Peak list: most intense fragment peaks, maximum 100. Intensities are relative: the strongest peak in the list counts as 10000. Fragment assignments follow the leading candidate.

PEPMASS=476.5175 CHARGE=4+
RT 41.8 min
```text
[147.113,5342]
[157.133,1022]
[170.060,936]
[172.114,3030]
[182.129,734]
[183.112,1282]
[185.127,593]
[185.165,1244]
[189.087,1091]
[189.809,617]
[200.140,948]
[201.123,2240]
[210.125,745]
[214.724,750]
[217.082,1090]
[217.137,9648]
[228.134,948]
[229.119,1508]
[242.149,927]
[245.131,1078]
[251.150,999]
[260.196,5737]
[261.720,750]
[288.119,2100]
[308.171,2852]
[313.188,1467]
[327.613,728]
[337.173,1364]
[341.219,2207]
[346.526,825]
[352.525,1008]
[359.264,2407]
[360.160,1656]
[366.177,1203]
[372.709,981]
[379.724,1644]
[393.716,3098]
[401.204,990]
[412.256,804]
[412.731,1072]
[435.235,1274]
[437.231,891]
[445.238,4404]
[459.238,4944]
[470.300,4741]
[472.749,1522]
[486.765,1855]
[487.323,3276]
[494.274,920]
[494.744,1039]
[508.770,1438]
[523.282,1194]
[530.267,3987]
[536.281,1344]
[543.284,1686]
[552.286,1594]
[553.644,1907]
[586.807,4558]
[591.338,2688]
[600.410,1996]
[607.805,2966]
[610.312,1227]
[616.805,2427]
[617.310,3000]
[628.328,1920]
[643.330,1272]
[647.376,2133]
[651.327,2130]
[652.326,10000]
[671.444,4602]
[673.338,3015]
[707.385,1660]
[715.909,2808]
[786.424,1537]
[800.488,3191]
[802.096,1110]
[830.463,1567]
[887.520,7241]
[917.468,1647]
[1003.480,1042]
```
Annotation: 147.113 [y1 +K] | 260.196 [y2 +L] | 359.264 [y3 +V] | 487.323 [y4 +Q] | 600.410 [y5 +L] | 671.444 [y6 +A] | 800.488 [y7 +E] | 887.520 [y8 +S] | 647.376 [y12++] | 715.909 [y13++ +H] | 553.644 [y15+++ +DL] | 591.338 [y16+++ +I] | 245.131 [b2 +MI] | 360.160 [b3 +D] | 917.468 [b8] | 459.238 [b8++] | 508.770 [b9++ +V] | 552.286 [b10++ +S] | 616.805 [b11++ +E] | 652.326 [b12++ +A] | 470.300 [y4-NH3] | 543.284 [b10-H2O++] | 607.805 [b11-H2O++] | 217.137 [a2] | 157.133 [AL-CO internal] | 185.127 [AL internal] | 189.087 [SE-CO internal] | 200.140 [QV-CO internal] | 201.123 [ID-CO internal] | 217.082 [SE internal] | 228.134 [QV internal] | 229.119 [ID internal] | 242.149 [LQ internal] | 251.150 [LH internal] | 288.119 [SEA internal] | 308.171 [LHG internal] | 313.188 [ALQ internal] | 341.219 [LQV internal] | 366.177 [DLH internal] | 401.204 [SEAL internal] | 412.256 [ALQV internal] | 617.310 [b11++ isotope]
Candidate peptides:
- MIDLHGLHVSEALQVLK - confident
Molecular formula: C85H143N23O24S
Calculated mass: 1902.0397 Da
Precursor mass error: +0.6 ppm
Share of listed intensity explained: 65%
Bonds covered: 14 of 16

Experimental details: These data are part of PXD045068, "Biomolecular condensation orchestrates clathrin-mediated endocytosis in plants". Taxonomy: Arabidopsis thaliana. Cleaved with trypsin. The measurements were made on Q Exactive.